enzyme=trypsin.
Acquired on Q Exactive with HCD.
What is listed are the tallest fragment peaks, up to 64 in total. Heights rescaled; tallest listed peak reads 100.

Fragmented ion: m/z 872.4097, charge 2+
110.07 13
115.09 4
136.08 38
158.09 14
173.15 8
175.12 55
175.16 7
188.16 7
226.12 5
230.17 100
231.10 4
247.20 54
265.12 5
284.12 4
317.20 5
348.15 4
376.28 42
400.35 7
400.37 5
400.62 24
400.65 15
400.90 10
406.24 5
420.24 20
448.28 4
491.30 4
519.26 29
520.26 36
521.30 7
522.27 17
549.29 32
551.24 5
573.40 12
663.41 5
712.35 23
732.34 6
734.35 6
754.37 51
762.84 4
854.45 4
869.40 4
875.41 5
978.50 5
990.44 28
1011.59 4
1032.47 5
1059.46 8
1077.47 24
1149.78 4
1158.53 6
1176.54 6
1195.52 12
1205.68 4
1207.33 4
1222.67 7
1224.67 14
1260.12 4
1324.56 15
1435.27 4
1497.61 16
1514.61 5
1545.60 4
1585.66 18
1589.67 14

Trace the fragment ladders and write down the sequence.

The 2+ precursor ion, m/z 872.4097, has neutral mass 1742.805 Da.

Stepping through the y ions from the C-terminus, beginning from water plus a proton (19.018):
y1 175.12: +156.10 = R
y? 754.37: +579.25 = an open gap
y? 869.40: +115.03 = D
y? 1032.47: +163.07 = Y
y? 1195.52: +163.05 = Y
y? 1324.56: +129.04 = E
From the final y ion to the full peptide (MH+): 419.25 = W(+3.99) with the terminal +229.16

b ions in order from the N-terminus, measured from a proton (1.007):
b1 420.24: +419.23 = W(+3.99) with the terminal +229.16
b2 549.29: +129.05 = E
b3 712.35: +163.06 = Y
b4 875.41: +163.06 = Y
b5 990.44: +115.03 = D
b6 1077.47: +87.03 = S
b7 1176.54: +99.07 = V

Between the cleavages of b 1176.54 and y 175.12, by the precursor mass: 393.16 = an open gap

Putting the steps together: [+229.1629]-W[+3.9949]EYYDSV<gap 393.16>R. This is not a full sequence.

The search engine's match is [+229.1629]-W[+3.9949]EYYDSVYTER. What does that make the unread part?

YTE accounts for the 393.16 gap (calc. 393.154).
The whole peptide comes to 1742.799 Da, against 1742.805 measured.

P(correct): 0.90
Peak annotations:
imm. Y 136.08
y1-NH3 158.09
y1 175.12
intact tag 230.17
b1 420.24
a2 521.30
b2 549.29
y4-NH3 551.24
b3 712.35
y6 754.37
y7 869.40
b4 875.41
b5 990.44
y8 1032.47
b6-H2O 1059.46
b6 1077.47
b7-H2O 1158.53
b7 1176.54
y9 1195.52
y10 1324.56